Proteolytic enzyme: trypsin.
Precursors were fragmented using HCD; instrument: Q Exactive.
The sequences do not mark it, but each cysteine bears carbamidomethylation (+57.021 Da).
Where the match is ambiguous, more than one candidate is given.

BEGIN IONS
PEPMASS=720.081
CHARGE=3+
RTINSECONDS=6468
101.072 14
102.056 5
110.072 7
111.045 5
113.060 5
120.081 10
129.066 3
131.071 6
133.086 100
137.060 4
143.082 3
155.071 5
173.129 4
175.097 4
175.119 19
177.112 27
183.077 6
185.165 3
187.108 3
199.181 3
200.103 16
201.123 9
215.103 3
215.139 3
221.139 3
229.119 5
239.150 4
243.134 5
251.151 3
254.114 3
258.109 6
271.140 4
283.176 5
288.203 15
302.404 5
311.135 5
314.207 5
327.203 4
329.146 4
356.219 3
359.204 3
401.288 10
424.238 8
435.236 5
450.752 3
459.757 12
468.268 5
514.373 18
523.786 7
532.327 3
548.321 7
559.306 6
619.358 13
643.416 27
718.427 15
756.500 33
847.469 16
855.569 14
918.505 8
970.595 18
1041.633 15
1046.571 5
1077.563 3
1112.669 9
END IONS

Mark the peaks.
m/z 101.072: immonium Q
m/z 102.056: immonium E
m/z 110.072: immonium H
m/z 143.082: internal AA
m/z 175.119: y1
m/z 187.108: internal DV-CO
m/z 200.103: internal AQ
m/z 201.123: internal VE-CO
m/z 215.103: internal DV
m/z 215.139: internal LE-CO
m/z 229.119: internal VE
m/z 243.134: internal LE
m/z 251.151: internal LH
m/z 258.109: internal AAD
m/z 271.140: internal AQA
m/z 288.203: y2
m/z 311.135: internal EAQ-H2O
m/z 329.146: internal EAQ
m/z 356.219: internal LEL
m/z 401.288: y3
m/z 424.238: b8^2
m/z 435.236: b4
m/z 450.752: b9-H2O^2
m/z 459.757: b9^2
m/z 514.373: y4
m/z 523.786: b10^2
m/z 532.327: internal PLHLA
m/z 548.321: b5
m/z 559.306: b11^2
m/z 619.358: b6
m/z 643.416: y5
m/z 718.427: b7
m/z 756.500: y6
m/z 847.469: b8
m/z 855.569: y7
m/z 918.505: b9
m/z 970.595: y8
m/z 1041.633: y9
m/z 1046.571: b10
m/z 1112.669: y10

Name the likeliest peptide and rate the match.
1) SPLHLAVEAQAADVLELLLR [99%]

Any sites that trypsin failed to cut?
No site was missed.